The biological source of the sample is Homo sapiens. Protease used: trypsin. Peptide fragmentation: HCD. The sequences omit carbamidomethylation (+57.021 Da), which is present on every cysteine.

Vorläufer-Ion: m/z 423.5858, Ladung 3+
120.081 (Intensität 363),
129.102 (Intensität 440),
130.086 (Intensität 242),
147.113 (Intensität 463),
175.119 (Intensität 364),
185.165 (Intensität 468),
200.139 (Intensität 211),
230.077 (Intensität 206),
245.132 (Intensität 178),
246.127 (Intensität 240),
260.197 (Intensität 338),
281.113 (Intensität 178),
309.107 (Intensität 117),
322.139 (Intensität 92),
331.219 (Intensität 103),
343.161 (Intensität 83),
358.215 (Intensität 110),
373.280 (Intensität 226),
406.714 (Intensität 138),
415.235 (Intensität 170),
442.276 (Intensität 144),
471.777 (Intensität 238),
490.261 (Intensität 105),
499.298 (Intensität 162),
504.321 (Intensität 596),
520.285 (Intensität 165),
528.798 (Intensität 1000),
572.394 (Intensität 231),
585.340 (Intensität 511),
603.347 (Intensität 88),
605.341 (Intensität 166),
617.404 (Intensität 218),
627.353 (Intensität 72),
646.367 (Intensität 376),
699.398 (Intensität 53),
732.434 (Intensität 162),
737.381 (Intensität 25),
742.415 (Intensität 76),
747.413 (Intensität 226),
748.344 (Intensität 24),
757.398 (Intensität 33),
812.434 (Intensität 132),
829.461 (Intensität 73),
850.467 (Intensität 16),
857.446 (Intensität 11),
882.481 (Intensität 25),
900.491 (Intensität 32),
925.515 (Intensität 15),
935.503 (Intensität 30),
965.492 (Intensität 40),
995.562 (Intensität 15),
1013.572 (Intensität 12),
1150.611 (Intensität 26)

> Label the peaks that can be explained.
y(9)^2 at 528.80, y(10)^2 at 585.34, a(2) at 185.17, y(1) at 175.12, y(8)^2 at 471.78, y(7)^2 at 415.24, y(9)-17^2 at 520.29, y(7)-17 at 812.43, y(2) at 331.22, y(7) at 829.46, y(5)-17 at 627.35, y(8)-17 at 925.52

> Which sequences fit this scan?
VLNLGQALERR
Posterior probability: 99%

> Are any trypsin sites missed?
Yes, 1: after R10.

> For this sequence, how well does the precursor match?
Since the calculated m/z is 423.5860, the error works out to -0.4 ppm.

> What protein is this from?
THO complex subunit 2 (THOC2, Q8NI27), residues 1137 to 1147.